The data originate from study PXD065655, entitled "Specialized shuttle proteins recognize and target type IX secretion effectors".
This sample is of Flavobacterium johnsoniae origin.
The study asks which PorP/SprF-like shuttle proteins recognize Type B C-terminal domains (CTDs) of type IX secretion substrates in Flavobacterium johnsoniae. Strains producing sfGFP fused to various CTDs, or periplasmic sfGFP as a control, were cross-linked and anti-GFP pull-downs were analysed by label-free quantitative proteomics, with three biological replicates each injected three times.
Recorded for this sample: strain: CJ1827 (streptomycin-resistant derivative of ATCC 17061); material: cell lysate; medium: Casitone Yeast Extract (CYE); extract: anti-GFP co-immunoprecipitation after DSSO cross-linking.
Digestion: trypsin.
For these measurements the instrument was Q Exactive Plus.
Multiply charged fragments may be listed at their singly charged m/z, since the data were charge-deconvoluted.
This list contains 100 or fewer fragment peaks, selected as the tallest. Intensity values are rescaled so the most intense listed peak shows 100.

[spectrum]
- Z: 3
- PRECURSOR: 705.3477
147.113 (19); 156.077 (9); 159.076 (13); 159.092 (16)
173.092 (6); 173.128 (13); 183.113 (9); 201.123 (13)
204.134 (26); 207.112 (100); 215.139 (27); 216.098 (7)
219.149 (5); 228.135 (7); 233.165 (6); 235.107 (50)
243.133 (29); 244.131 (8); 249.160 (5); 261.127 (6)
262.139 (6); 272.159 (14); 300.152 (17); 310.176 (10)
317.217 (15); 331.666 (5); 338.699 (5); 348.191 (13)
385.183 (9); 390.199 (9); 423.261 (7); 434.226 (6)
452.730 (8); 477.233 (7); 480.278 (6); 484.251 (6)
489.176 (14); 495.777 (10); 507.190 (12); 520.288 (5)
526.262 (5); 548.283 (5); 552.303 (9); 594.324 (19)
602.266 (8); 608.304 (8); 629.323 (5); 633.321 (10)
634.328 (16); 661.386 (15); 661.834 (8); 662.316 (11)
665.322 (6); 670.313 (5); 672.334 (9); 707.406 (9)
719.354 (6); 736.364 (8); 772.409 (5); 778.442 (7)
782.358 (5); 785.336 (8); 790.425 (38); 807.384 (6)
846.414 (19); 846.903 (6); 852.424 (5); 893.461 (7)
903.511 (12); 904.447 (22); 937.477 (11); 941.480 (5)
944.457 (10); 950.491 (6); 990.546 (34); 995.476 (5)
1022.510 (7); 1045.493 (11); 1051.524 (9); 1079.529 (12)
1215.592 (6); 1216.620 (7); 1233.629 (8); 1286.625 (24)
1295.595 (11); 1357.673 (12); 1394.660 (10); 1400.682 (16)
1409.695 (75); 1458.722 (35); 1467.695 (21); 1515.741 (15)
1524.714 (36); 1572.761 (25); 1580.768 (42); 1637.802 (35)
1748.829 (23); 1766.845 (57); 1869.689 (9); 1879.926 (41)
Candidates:
1) SFIEISDDKED[Carbamidomethyl]AINYLGK (confidence 0.30)
2) SFIEISD[Carbamidomethyl]DKEDAINYLGK (confidence 0.20)
3) SFIEISDD[Carbamidomethyl]KEDAINYLGK (confidence 0.10)
4) SFIEISDDKE[Carbamidomethyl]DAINYLGK (confidence 0.10)
5) other (confidence 0.30)
Localization is not certain.
Ions assigned for the leading candidate: {"147.113": "y1", "204.134": "y2", "207.112": "a2", "235.107": "b2", "317.217": "y3", "348.191": "b3", "390.199": "int FIE", "477.233": "b4", "480.278": "y4", "594.324": "y5", "661.834": "y11 2+", "707.406": "y6", "719.354": "y12 2+", "778.442": "y7", "950.491": "y8", "1079.529": "y9", "1524.714": "y13", "1637.802": "y14", "1748.829": "y15-H2O", "1766.845": "y15", "1879.926": "y16"}